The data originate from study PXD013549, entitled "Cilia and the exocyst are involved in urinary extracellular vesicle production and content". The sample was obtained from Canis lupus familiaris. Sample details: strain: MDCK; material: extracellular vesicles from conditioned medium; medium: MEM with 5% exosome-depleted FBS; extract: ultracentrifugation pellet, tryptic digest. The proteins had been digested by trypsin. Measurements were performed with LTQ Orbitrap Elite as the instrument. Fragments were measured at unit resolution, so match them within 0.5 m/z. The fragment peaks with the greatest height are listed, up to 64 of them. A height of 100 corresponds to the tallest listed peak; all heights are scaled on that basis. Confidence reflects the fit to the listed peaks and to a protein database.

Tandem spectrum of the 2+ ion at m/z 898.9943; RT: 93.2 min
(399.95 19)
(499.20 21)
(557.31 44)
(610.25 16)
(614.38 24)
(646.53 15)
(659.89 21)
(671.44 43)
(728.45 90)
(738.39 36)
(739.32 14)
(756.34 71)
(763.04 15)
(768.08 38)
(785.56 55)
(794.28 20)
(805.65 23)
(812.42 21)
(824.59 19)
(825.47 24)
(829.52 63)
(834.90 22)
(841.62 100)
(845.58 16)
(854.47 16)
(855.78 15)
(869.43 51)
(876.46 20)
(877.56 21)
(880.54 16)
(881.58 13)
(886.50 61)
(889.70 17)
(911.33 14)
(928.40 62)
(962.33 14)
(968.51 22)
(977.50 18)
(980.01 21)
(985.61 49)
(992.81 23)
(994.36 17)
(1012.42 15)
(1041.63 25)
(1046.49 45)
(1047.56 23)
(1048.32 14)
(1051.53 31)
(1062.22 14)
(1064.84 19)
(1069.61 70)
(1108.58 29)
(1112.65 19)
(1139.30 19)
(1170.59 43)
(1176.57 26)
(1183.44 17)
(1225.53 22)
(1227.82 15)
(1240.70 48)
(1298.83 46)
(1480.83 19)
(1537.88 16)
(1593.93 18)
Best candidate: [Carbamidomethyl]-VDQVQEIVTGNPTVIK
ID confidence: possible, 45%
Competing matches: VD[Carbamidomethyl]QVQEIVTGNPTVIK [unlikely, 20%]
Localization is not certain.
Observed mass: 1795.974 Da
Ions assigned, assuming the first: 499.20 (b(4)), 557.31 (y(5)), 610.25 (b(5)-NH3), 671.44 (y(6)), 728.45 (y(7)), 738.39 (b(6)-H2O), 756.34 (b(6)), 829.52 (y(8)), 869.43 (b(7)), 928.40 (y(9)), 968.51 (b(8)), 1041.63 (y(10)), 1051.53 (b(9)-H2O), 1069.61 (b(9)), 1108.58 (b(10)-H2O), 1170.59 (y(11)), 1240.70 (b(11)), 1298.83 (y(12)), 1537.88 (b(14))